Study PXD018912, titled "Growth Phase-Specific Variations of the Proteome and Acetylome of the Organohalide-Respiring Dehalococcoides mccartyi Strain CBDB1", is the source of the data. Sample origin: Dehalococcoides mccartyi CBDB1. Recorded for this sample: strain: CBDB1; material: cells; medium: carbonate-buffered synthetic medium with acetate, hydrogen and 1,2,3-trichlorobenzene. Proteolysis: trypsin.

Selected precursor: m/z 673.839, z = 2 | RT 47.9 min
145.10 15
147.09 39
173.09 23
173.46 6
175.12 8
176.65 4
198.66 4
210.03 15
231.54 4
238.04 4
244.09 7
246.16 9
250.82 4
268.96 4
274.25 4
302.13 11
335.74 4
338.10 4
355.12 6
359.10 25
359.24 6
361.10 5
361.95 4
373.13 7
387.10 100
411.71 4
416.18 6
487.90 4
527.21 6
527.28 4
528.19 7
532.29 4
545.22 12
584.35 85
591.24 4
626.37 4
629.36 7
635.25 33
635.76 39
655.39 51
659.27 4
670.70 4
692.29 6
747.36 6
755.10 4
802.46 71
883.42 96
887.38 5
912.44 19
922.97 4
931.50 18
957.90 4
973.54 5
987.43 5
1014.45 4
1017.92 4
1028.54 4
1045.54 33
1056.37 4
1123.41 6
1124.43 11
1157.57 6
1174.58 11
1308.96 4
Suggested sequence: TAENEFAPQIAR [0.99]
Chemical formula: C58H91N17O20 | Share of listed intensity explained: 43% | Cleavages seen: 9 of 11 | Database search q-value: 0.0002 | Taxon: Dehalococcoides mccartyi | Neutral mass: 1345.663 Da | Order not shown by the fragments: T1-A2, P8-Q9
Peak annotations:
145.10 15 a2
147.09 39 ?
173.09 23 b2
173.46 6 ?
175.12 8 y1
176.65 4 ?
198.66 4 ?
210.03 15 ?
231.54 4 ?
238.04 4 ?
244.09 7 internal-EN
246.16 9 y2
250.82 4 ?
268.96 4 ?
274.25 4 ?
302.13 11 b3
335.74 4 ?
338.10 4 ?
355.12 6 internal-ENE-H2O
359.10 25 ?
359.24 6 y3
361.10 5 ?
361.95 4 ?
373.13 7 internal-ENE
387.10 100 ?
411.71 4 ?
416.18 6 b4
487.90 4 ?
527.21 6 b5-H2O
527.28 4 ?
528.19 7 b5-NH3
532.29 4 ?
545.22 12 b5
584.35 85 y5
591.24 4 ?
626.37 4 ?
629.36 7 ?
635.25 33 ?
635.76 39 ?
655.39 51 y6
659.27 4 ?
670.70 4 ?
692.29 6 b6
747.36 6 ?
755.10 4 ?
802.46 71 y7
883.42 96 ?
887.38 5 ?
912.44 19 ?
922.97 4 ?
931.50 18 y8
957.90 4 ?
973.54 5 ?
987.43 5 ?
1014.45 4 ?
1017.92 4 ?
1028.54 4 ?
1045.54 33 y9
1056.37 4 ?
1123.41 6 ?
1124.43 11 ?
1157.57 6 ?
1174.58 11 y10
1308.96 4 ?